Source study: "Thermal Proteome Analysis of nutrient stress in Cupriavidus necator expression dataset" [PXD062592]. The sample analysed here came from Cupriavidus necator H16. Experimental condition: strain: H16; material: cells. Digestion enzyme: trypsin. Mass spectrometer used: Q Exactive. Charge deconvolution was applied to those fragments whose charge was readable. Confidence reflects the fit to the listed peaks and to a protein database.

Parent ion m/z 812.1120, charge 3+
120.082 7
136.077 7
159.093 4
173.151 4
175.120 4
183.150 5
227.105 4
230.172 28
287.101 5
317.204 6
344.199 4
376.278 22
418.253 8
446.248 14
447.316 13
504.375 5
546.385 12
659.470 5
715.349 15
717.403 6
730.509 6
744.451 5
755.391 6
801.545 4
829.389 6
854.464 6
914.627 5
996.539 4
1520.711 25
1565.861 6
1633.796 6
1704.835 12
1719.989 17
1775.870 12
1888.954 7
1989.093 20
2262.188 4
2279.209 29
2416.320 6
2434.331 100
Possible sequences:
1) [TMT6plex]-SEPGDGGPIATTADLAALVAK[TMT6plex] with a sodium ion in place of a proton (+21.982 Da); the site is not settled [0.90]
Protein: Ribosomal RNA small subunit methyltransferase H (rsmH, Q0K6L6)
Precursor neutral mass: 2433.314 Da
What each peak is:
| m/z | ion |
|---|---|
| 227.11 | internal-EP |
| 230.17 | intact tag |
| 287.10 | internal-GDGG |
| 317.20 | b1 |
| 376.28 | y1 |
| 418.25 | a2 |
| 446.25 | b2 |
| 447.32 | y2 |
| 546.39 | y3 |
| 659.47 | y4 |
| 715.35 | b5 |
| 730.51 | y5 |
| 801.55 | y6 |
| 829.39 | b7 |
| 914.63 | y7 |
| 1520.71 | b14 |
| 1633.80 | b15 |
| 1704.84 | b16 |
| 1719.99 | y16 |
| 1775.87 | b17 |
| 1888.95 | b18 |
| 1989.09 | y19 |
| 2434.33 | p |